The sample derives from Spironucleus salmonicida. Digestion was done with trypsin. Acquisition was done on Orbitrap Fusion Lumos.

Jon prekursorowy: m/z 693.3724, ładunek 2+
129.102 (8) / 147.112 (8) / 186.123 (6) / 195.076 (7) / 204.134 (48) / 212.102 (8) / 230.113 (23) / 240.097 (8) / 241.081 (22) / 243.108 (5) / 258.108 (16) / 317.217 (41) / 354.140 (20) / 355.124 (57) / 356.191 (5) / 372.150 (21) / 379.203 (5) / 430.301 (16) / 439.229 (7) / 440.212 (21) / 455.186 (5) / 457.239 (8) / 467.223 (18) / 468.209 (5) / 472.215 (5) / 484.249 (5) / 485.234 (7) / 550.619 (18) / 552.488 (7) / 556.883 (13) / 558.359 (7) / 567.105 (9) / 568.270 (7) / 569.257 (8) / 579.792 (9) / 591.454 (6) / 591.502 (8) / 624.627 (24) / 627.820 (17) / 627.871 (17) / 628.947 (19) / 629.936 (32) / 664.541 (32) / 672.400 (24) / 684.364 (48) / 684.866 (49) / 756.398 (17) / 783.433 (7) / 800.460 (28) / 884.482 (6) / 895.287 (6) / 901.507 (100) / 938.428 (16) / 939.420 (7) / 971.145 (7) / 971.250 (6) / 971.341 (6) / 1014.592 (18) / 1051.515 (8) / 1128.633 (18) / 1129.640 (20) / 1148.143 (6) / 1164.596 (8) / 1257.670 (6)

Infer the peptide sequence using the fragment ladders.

The precursor ion (m/z 693.3724, charge 2+) has a neutral mass of 1384.730 Da.

y-ion ladder, read starting at the C-terminus, from H2O plus a proton (19.018):
y1 147.112: +128.094 = K
y2 204.134: +57.022 = G
y3 317.217: +113.083 = L/I
y4 430.301: +113.084 = L/I
y5 558.359: +128.058 = Q
y6 672.400: +114.041 = N
y7 800.460: +128.060 = Q
y8 901.507: +101.047 = T
y9 1014.592: +113.085 = L/I
y10 1128.633: +114.041 = N
y11 1257.670: +129.037 = E
Last y -> MH+ (whole peptide): 128.07 = Q

b ladder as read from the N-terminus, with a proton (1.007) as the base:
b2 258.108: +257.101 = a gap consistent with A + W, or E + Q
b3 372.150: +114.042 = N
b4 485.234: +113.084 = L/I

Calculated mass 1384.731 Da; matched peptide QENITQNQILGK. The masses do not tell L from I, so that choice is not read from the ladders.

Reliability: 99%
Marked peaks: y8 at 901.51, b3-NH3 at 355.12, precursor-H2O 2+ M+1 at 684.87, precursor-H2O 2+ at 684.36, y2 at 204.13, y3 at 317.22, y7 at 800.46, y6 at 672.40, a2 at 230.11, b2-NH3 at 241.08, b3 at 372.15, y10 M+1 at 1129.64, b3-H2O at 354.14, y9 at 1014.59, y10 at 1128.63, b4-H2O at 467.22, b8-H2O at 938.43, y4 at 430.30, b2 at 258.11, b10-H2O at 1164.60, b9-H2O at 1051.52, a4 at 457.24, b2-H2O at 240.10, y1-H2O at 129.10, y1 at 147.11, b5-NH3 at 569.26, b4 at 485.23, y7-NH3 at 783.43, b8-NH3 at 939.42, y5 at 558.36, b5-H2O at 568.27, y8-NH3 at 884.48, y11 at 1257.67, y2-H2O at 186.12, int(NQI) at 356.19, int(QNQI) at 484.25, int(TQNQ) at 472.22, b4-NH3 at 468.21, int(QN) at 243.11